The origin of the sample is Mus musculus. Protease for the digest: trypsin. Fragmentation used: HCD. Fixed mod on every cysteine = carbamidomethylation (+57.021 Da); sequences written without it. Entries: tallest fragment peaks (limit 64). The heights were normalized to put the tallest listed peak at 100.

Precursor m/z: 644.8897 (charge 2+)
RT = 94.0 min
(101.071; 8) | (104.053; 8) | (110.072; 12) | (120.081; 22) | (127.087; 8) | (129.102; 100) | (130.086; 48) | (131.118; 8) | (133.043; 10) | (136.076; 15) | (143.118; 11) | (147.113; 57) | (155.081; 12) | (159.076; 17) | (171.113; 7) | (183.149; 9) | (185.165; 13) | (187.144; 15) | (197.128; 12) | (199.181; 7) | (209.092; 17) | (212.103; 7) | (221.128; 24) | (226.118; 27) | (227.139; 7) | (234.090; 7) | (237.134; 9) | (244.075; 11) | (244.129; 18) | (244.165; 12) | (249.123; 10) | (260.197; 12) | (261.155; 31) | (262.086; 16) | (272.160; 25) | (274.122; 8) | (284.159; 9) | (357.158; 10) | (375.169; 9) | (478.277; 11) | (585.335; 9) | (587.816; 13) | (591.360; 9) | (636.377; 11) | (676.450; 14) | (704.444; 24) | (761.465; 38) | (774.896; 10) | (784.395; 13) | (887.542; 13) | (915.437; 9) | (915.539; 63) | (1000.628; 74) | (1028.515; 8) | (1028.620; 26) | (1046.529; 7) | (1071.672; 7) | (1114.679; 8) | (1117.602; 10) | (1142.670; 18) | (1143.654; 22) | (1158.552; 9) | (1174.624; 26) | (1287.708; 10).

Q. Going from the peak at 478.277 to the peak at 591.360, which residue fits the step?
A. The gap equals 113.083 and corresponds to leucine or isoleucine (L/I), which has a residue mass of 113.084.

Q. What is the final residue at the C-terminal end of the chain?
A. Lysine, i.e. K.

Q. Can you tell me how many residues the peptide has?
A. Its length is 12 residues.

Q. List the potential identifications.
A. (pyro)-QIPRILGPGLNK [99%]

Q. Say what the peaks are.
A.
y1-18	129.102
a10	1000.628
b9	915.539
y1	147.113
y1-17	130.086
b7	761.465
y2	261.155
b10	1028.620
b6	704.444
y2-17	244.129
b11	1142.670
a6	676.450
a9	887.542
a2	197.128
b4	478.277
parent-17^2+	636.377
y6	585.335
b5	591.360
immonium Q	101.071
internal GPG	212.103

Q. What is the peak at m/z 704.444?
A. For m/z 704.444, the assignment is b6: the first 6 residues (QIPRIL), charge 1+.

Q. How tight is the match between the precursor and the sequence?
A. Calc. m/z 644.8904, error -1.1 ppm.